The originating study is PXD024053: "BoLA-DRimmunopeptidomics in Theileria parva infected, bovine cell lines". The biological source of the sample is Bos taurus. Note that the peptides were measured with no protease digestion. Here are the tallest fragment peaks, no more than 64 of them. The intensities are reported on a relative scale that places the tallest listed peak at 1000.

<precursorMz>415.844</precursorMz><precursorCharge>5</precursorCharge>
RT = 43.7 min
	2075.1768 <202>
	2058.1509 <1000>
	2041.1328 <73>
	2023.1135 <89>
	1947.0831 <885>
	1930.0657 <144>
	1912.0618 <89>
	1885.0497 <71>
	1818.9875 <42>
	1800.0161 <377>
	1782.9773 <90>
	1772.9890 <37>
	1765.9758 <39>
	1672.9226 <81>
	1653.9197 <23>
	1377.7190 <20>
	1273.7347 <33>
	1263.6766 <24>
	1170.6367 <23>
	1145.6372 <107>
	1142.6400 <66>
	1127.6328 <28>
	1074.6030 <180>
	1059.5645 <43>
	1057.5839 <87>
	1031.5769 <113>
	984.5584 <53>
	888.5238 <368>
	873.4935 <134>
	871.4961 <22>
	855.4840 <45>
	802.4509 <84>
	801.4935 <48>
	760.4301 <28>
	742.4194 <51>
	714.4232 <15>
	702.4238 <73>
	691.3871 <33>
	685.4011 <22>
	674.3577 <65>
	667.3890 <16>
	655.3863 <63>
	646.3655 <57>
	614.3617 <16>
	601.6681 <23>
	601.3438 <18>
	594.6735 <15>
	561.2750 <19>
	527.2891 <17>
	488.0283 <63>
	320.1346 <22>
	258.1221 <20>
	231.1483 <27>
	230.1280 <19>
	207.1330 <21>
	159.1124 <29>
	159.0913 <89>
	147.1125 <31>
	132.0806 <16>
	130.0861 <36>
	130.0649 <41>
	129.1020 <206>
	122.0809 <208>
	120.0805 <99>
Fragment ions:
* 147.1125 = y1
* 702.4238 = y6
* 801.4935 = y7
* 888.5238 = y8
* 1074.6030 = y9
* 1145.6372 = y10
* 1273.7347 = y11
* 1800.0161 = y16
* 1947.0831 = y17
* 802.4509 = b7
* 129.1020 = y1-H2O
* 130.0861 = y1-NH3
* 614.3617 = y5-NH3
* 685.4011 = y6-NH3
* 871.4961 = y8-NH3
* 1057.5839 = y9-NH3
* 1127.6328 = y10-H2O
* 1930.0657 = y17-NH3
* 984.5584 = b9-NH3
* 1170.6367 = b10-NH3
* 1912.0618 = b17-NH3
* 2075.1768 = precursor
* 230.1280 = int. AW-CO
* 258.1221 = int. AW
* 120.0805 = imm F
* 159.0913 = imm W
Peptide matches:
1) KFGERALKAWSVARLSQK	99%
Mods: none; Molecular formula: C94H155N29O24; Cleavages seen: 9 of 17; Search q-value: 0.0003; Source protein: Albumin (ALB, P02769); Species: Bos taurus